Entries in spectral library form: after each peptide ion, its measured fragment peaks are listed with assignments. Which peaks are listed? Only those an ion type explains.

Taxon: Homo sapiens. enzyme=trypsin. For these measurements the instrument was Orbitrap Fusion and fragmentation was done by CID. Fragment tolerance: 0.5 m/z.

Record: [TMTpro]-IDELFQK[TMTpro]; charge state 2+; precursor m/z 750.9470
```
{418.25, 54} b_1
{451.35, 74} y_1
{533.28, 78} b_2
{662.34, 60} b_3
{726.52, 62} y_3
{727.54, 28} y_3 M+1
{775.53, 58} b_4
{839.63, 50} y_4
{922.52, 100} b_5
{968.56, 99} y_5
{969.63, 36} y_5 M+1
{1050.63, 64} b_6
{1051.53, 30} b_6 M+1
{1083.66, 70} y_6
{1084.66, 33} y_6 M+1
```
How sure: 0.99

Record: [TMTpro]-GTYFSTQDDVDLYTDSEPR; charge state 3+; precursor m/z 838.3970
```
{272.10, 25} y_2
{401.18, 14} y_3
{488.23, 14} y_4
{603.29, 24} y_5
{626.38, 19} b_3
{651.33, 12} b_9-H2O++
{660.29, 18} b_9++
{704.33, 52} y_6
{710.02, 50} b_10++
{767.55, 30} b_11++
{773.44, 37} b_4
{814.93, 16} b_12-H2O++
{824.10, 84} b_12++
{860.43, 11} b_5
{867.39, 60} y_7
{868.41, 24} y_7 M+1
{905.72, 100} b_13++
{956.16, 43} b_14++
{961.46, 14} b_6
{980.51, 13} y_8
{1057.12, 54} b_16++
{1095.54, 37} y_9
{1096.55, 24} y_9 M+1
{1112.70, 34} b_17-H2O++
{1418.70, 11} b_10
{1533.78, 15} b_11
{1646.80, 13} b_12
```
How sure: 0.99